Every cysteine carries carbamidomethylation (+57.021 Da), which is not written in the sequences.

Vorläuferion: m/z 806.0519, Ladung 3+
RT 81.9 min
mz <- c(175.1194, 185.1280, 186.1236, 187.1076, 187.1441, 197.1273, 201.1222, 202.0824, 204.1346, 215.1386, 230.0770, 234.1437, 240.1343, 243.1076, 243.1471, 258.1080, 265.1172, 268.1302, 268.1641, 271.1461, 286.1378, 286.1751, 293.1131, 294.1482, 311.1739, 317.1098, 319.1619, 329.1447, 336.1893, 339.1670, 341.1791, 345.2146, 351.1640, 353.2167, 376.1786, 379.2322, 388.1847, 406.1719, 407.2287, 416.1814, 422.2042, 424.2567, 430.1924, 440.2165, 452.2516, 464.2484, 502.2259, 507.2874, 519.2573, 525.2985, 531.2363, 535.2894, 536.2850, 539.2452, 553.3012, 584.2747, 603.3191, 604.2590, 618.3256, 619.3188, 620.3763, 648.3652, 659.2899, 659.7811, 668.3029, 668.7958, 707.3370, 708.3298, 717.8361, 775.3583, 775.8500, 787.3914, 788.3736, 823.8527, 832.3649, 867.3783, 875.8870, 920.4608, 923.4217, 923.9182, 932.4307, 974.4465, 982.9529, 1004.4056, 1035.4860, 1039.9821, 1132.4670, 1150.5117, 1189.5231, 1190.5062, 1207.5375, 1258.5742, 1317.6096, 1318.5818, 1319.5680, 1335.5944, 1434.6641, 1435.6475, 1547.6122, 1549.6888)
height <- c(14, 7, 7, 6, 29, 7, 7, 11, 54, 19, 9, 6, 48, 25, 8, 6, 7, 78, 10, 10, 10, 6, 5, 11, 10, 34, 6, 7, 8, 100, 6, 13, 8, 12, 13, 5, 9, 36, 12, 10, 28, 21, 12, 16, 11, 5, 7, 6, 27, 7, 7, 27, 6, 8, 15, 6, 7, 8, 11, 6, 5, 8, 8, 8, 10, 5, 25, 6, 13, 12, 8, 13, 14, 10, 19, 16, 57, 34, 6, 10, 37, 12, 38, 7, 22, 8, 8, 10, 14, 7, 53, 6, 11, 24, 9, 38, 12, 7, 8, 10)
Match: D(-h2o)GLALTLSNDVQGDDGRPAYGDGK, probability 85%
Modified residues: dehydration on D1
Elemental formula: C101H158N30O39
Precursor error: +1.5 ppm
Bond coverage: 17 of 23
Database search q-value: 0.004
What each peak is:
339.1670 b4
268.1302 b3
875.8870 y17^2+
204.1346 y2
1207.5375 y12
240.1343 a3
1335.5944 y13
982.9529 y19^2+
932.4307 y18^2+
317.1098 int. SND
920.4608 y9
187.1441 int. LT-28
535.2894 b6-18
707.3370 y7
1035.4860 y10
424.2567 a5
832.3649 y16^2+
215.1386 int. LT
867.3783 y17-17^2+
553.3012 b6
1189.5231 y12-18
717.8361 y14^2+
974.4465 y19-17^2+
430.1924 int. LSND
1434.6641 y14
452.2516 b5
202.0824 int. SN
311.1739 a4
923.9182 y18-17^2+
823.8527 y16-17^2+
668.3029 y13^2+
1150.5117 y11
1549.6888 y15
268.1641 int. ALT-18
416.1814 int. SNDV
230.0770 int. ND
539.2452 y5
659.2899 y13-18^2+
197.1273 int. LT-18
185.1280 int. LA
186.1236 y2-18
329.1447 int. NDV
1190.5062 y12-17
201.1222 int. LS
187.1076 y2-17
319.1619 y3
923.4217 y18-18^2+
286.1751 int. ALT

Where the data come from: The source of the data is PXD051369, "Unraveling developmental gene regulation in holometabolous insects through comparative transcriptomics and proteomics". The sample originates from Bombyx mori. Recorded for this sample: material: whole animal; time: egg, freshly laid (white); stage: egg. The protease used was trypsin. Fragmentation was carried out by HCD, with Orbitrap Exploris 480 as the instrument.